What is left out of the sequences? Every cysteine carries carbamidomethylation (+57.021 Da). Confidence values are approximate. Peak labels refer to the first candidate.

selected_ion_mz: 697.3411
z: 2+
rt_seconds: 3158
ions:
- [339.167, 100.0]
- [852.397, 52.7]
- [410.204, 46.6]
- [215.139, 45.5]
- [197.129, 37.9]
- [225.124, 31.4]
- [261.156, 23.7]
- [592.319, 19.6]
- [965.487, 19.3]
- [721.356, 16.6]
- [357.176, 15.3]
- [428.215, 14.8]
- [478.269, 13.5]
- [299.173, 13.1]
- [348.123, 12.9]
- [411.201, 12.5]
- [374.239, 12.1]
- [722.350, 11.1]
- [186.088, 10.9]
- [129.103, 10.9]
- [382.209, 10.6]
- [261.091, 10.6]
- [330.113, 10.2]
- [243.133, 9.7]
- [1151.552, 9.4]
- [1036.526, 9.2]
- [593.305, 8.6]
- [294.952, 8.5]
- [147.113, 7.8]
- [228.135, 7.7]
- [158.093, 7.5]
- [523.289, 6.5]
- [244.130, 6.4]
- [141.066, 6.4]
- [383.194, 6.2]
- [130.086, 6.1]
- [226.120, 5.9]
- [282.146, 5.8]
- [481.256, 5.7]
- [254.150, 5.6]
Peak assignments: 339.167 = b3-H2O; 852.397 = y7; 410.204 = b4-H2O; 215.139 = a2; 225.124 = b2-H2O; 261.156 = y2; 592.319 = y5; 965.487 = y8; 721.356 = y6; 357.176 = b3; 428.215 = b4; 299.173 = int LNA; 348.123 = int MES; 374.239 = y3; 186.088 = int NA; 129.103 = y1-H2O; 261.091 = int ME; 330.113 = int MES-H2O; 243.133 = b2; 1036.526 = y9; 147.113 = y1; 228.135 = int LN; 158.093 = int NA-CO; 523.289 = b5-H2O; 244.130 = y2-NH3; 130.086 = y1-NH3
Suggested sequence: ELNAIMESMLNK with an M+1 precursor (confidence 0.90)
Modified residues: none | Formula: C58H101N15O20S2 | Calculated monoisotopic mass: 1391.6789 Da | Matched intensity: 78% | Protein: Serine/threonine-protein kinase Nek11 (NEK11, Q8NG66) | Protein positions: 259-270 | Taxon: Homo sapiens

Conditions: Sample from Homo sapiens. Proteolysis was carried out with trypsin. The data were collected using HCD fragmentation.